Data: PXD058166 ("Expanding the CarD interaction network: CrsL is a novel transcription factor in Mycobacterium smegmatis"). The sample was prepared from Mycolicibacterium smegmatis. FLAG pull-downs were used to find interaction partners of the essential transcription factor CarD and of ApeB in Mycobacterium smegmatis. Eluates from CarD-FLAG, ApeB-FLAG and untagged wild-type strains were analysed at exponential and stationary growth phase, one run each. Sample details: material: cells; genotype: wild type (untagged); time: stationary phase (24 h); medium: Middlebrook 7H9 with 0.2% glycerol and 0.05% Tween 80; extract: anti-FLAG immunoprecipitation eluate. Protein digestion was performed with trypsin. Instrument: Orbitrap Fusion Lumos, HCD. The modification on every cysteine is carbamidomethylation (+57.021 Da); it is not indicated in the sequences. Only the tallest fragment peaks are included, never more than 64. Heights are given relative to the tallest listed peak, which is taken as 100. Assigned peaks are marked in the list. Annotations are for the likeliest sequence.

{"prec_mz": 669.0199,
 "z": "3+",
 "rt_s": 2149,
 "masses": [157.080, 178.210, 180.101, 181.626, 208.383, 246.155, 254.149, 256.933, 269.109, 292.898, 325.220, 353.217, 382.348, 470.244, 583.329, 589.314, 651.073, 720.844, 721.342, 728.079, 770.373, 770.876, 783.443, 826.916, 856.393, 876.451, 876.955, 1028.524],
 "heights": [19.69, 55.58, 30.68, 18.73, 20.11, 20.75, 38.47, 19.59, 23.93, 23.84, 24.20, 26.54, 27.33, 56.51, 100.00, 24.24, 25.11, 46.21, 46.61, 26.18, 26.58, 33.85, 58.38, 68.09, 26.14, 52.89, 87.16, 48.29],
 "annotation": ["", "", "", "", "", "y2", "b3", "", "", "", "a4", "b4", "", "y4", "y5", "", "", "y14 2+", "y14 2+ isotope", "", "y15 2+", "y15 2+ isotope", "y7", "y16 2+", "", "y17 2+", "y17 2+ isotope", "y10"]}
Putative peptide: GPVVLVGHSMGGMTVLSHAR - 90%
PTMs: none
Monoisotopic mass: 2004.0397 Da
Precursor mass error: -0.9 ppm
Backbone bonds with an ion: 9 of 19
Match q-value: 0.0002
Neutral mass: 2004.038 Da